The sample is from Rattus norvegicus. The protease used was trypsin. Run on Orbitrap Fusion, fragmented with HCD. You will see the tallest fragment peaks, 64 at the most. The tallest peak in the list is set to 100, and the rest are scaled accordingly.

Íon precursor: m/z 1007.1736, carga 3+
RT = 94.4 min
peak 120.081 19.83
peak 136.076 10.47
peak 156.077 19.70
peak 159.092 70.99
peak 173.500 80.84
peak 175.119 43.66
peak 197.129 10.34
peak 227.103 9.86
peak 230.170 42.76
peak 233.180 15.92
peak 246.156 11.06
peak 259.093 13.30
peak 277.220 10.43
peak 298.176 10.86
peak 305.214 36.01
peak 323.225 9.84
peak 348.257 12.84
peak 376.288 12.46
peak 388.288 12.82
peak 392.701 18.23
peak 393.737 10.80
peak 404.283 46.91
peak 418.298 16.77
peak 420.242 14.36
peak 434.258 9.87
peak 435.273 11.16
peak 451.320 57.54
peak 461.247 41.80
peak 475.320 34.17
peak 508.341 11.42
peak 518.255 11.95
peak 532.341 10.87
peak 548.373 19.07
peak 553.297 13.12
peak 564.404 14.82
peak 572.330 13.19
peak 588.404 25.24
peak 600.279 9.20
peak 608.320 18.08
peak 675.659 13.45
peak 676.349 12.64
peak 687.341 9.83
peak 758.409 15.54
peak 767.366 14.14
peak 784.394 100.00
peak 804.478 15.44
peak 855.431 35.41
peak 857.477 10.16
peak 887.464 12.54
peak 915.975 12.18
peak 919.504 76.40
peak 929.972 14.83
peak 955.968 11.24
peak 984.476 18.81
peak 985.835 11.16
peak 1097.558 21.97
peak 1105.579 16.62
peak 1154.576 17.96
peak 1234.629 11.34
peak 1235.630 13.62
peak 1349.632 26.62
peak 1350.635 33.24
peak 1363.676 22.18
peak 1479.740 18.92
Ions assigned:
784.394,y8
919.504,b6
159.092,W immonium
404.283,b1
175.119,y1
461.247,y5
305.214,tag ion
855.431,y9
475.320,b2
588.404,b3
1363.676,b9
1097.558,y11
1479.740,y15-CH4SO
984.476,y10
392.701,y8²⁺
1154.576,y12
1105.579,b7
804.478,b5
767.366,y8-NH3
1235.630,b8 M+1
259.093,int(EE)
376.288,a1
1234.629,b8
985.835,precursor-CH4SO³⁺
246.156,y2
227.103,int(PE)
687.341,y7
Ranked matches:
1. (+304.21)-VALSEDWEEILM(+15.99)EGLEAPPEAGSAR: 90%
Modifications: a TMTpro tag on the N-terminus and oxidation on M12 | Molecular formula: C125[13C]7H208N30[15N]2O46S | Calculated mass: 3018.4817 Da | Mass error: +5.7 ppm | Intensity explained: 54% | Bond coverage: 17 of 24 | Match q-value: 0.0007 | Measured neutral mass: 3018.499 Da